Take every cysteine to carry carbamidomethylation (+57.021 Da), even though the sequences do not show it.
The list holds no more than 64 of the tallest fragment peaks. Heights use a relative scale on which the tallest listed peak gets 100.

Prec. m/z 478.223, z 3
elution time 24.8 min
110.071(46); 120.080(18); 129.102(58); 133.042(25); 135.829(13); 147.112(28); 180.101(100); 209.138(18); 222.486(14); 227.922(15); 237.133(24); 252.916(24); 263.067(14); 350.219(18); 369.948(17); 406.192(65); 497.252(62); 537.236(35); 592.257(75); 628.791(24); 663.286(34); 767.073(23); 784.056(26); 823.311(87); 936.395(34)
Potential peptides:
1. LM[+15.9949]VHICAGESGDK - very high
Chemical formula: C58H97N17O21S2 | Calculated mass: 1431.6486 Da | Intensity explained: 68% | Cleavages seen: 7 of 12
What each peak is: 110.071: imm. H | 129.102: y1-H2O | 133.042: imm. C(cam) | 147.112: y1 | 209.138: int VH-CO | 237.133: int VH | 350.219: int VHI | 406.192: y4 | 497.252: b4 | 537.236: y10++ | 592.257: y6 | 663.286: y7 | 823.311: y8 | 936.395: y9

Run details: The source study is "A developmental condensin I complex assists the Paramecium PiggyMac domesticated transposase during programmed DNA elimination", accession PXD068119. Taxon: Paramecium tetraurelia. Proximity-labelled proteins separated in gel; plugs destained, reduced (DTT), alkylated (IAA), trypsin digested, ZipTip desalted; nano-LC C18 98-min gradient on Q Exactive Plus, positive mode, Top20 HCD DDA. The sample was digested using trypsin.